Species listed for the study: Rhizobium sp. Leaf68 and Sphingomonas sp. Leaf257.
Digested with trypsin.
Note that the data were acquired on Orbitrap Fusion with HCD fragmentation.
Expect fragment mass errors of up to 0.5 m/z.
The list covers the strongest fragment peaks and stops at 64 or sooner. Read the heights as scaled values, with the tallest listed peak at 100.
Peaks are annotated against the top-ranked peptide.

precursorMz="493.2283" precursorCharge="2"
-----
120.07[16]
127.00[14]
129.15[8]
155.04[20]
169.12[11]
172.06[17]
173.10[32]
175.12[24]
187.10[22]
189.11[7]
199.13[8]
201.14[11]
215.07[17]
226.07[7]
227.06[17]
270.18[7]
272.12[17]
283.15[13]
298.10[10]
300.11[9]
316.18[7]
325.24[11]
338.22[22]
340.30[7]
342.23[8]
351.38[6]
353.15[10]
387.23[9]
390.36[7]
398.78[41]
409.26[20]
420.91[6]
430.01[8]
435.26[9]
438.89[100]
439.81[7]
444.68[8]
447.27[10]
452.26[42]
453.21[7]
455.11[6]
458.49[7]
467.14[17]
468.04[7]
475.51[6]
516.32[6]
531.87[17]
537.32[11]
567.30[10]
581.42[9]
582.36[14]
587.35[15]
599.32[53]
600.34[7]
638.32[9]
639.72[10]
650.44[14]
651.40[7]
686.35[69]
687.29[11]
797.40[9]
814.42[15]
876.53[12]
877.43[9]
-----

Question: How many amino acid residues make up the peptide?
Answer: Residues: 8.

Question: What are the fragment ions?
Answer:
175.12,y1 +R
338.22,y2 +Y
452.26,y3 +N
599.32,y4 +F
686.35,y5 +S
814.42,y6 +Q
172.06,b2 +GN
300.11,b3 +Q
387.23,b4 +S
435.26,y3-NH3
797.40,y6-NH3
398.78,y6-H2O++
155.04,b2-NH3
283.15,b3-NH3
516.32,b5-H2O
272.12,a3
120.07,imm(F)
453.21,y3 M+1
600.34,y4 M+1
687.29,y5 M+1

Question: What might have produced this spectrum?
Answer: GNQSFNYR (99%)

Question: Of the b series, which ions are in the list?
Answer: b2, b3 and b4.

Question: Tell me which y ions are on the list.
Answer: y1, y2, y3, y4, y5 and y6.